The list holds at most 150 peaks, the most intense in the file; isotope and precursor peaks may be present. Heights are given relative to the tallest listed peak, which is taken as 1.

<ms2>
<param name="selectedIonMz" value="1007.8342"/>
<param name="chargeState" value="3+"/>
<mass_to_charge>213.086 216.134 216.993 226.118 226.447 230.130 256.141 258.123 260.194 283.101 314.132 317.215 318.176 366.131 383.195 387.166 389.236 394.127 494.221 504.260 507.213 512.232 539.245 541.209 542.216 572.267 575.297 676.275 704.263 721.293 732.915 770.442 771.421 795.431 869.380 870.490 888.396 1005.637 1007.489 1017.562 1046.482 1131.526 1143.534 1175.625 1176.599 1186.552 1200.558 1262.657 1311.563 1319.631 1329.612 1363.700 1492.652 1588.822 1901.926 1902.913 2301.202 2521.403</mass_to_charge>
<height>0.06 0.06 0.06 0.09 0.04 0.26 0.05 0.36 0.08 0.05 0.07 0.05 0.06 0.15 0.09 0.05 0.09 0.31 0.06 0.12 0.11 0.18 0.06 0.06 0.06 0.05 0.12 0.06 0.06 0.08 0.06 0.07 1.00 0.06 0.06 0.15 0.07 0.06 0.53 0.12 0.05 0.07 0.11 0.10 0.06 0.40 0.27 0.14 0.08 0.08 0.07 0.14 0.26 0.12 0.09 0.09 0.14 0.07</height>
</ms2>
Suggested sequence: AWEGNYLASKPDTPQTSGTFVPVAN[Deamidated]ELK, 98%
Modifications: deamidation on N25
Formula: C136H205N33O45
Error: +1.3 ppm
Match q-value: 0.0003
Protein match: Unconventional myosin-Id (Myo1d, Q63357)
What each peak is:
213.086: int. PD
216.134: int. SK
226.118: int. PQ
230.130: a(2)
258.123: b(2)
260.194: y(2)
314.132: int. PDT
387.166: b(3)
389.236: y(3)
504.260: y(4)
512.232: int. PVAN[Deamidated]E
539.245: int. PDTPQ
541.209: b(5)-NH3
572.267: int. PQTSGT
575.297: y(5)
704.263: b(6)-NH3
721.293: b(6)
771.421: y(7)
870.490: y(8)
888.396: b(8)-NH3
1017.562: y(9)
1175.625: y(11)
1200.558: b(11)-NH3
1262.657: y(12)
1363.700: y(13)
1588.822: y(15)
1901.926: y(18)
2301.202: y(22)

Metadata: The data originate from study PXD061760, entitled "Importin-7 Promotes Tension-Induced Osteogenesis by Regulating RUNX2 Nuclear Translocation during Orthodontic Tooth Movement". The sample was prepared from Rattus norvegicus. The study asks how the nuclear transport receptor importin-7 (IPO7) promotes tension-induced osteogenesis during orthodontic tooth movement. Rat bone marrow mesenchymal stem cells (BMSCs) under cyclic tensile strain were lysed, IPO7 was immunoprecipitated with an IgG control, and the co-precipitated proteins were identified by LC-MS/MS. Sample conditions: material: bone marrow mesenchymal stem cells (lysate); pull-down: anti-IPO7 antibody; extract: immunoprecipitate. The digestion used trypsin. Acquisition was done on Q Exactive. Note that fragments of known charge are reported as if singly charged.